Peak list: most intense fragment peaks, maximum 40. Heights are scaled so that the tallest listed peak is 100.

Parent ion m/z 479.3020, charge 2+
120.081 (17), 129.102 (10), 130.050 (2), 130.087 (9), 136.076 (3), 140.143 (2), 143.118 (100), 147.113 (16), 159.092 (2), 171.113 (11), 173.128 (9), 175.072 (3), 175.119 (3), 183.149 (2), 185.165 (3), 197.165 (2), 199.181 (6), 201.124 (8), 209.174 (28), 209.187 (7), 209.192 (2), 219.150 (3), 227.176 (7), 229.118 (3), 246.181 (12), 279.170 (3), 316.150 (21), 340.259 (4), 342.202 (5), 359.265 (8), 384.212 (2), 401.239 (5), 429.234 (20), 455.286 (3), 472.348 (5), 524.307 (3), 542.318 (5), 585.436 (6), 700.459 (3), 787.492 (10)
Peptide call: GLSDLLLVK
How sure: 99%
Not ruled out: none
Mods: none
Elemental formula: C44H80N10O13
Theoretical neutral mass: 956.5906 Da
Mass error: -1.2 ppm
Share of listed intensity explained: 73%
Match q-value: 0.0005
Precursor neutral mass: 956.589 Da
Order not shown by the fragments: G1-L2
Identified fragments:
120.081 17 ?
129.102 10 y1-H2O
130.050 2 ?
130.087 9 y1-NH3
136.076 3 ?
140.143 2 ?
143.118 100 a2
147.113 16 y1
159.092 2 ?
171.113 11 b2
173.128 9 int LS-CO
175.072 3 ?
175.119 3 ?
183.149 2 ?
185.165 3 ?
197.165 2 ?
199.181 6 int LL-CO
201.124 8 int LS
209.174 28 ?
209.187 7 ?
209.192 2 ?
219.150 3 ?
227.176 7 int LL
229.118 3 int DL
246.181 12 y2
279.170 3 ?
316.150 21 int LSD
340.259 4 int LLL
342.202 5 int DLL
359.265 8 y3
384.212 2 ?
401.239 5 ?
429.234 20 int LSDL
455.286 3 int DLLL
472.348 5 y4
524.307 3 ?
542.318 5 ?
585.436 6 y5
700.459 3 y6
787.492 10 y7

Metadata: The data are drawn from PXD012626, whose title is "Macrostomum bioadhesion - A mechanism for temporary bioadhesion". Species sampled: Macrostomum lignano. Experimental condition: strain: DV1. The digest was prepared with trypsin. Instrument = Q Exactive; fragmentation = HCD.